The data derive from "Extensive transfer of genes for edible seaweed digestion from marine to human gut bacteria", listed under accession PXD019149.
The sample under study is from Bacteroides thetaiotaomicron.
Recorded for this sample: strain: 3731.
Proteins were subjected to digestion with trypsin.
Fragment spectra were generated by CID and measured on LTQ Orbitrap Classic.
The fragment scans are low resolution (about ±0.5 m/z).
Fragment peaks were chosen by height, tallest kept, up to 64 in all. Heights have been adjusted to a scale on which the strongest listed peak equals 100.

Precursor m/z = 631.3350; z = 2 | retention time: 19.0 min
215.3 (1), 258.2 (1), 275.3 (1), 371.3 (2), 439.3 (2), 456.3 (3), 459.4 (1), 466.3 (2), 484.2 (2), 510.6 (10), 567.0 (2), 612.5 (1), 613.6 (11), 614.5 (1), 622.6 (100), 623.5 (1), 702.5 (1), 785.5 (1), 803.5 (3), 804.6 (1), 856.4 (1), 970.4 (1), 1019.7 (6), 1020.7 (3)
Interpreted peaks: 275.3 -> y2 +KK; 1019.7 -> y9; 510.6 -> y9^2+; 567.0 -> y10^2+ +I; 371.3 -> y3-NH3; 215.3 -> a2; 622.6 -> precursor-H2O^2+; 1020.7 -> y9 isotope
Peptide candidates:
1. EISETNEAIKK - confident
Mods: none
Elemental formula: C53H92N14O21
Mass error: -0.6 ppm
Backbone bonds with an ion: 3 of 10
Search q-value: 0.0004
Residues whose order the peaks leave open: S3-I9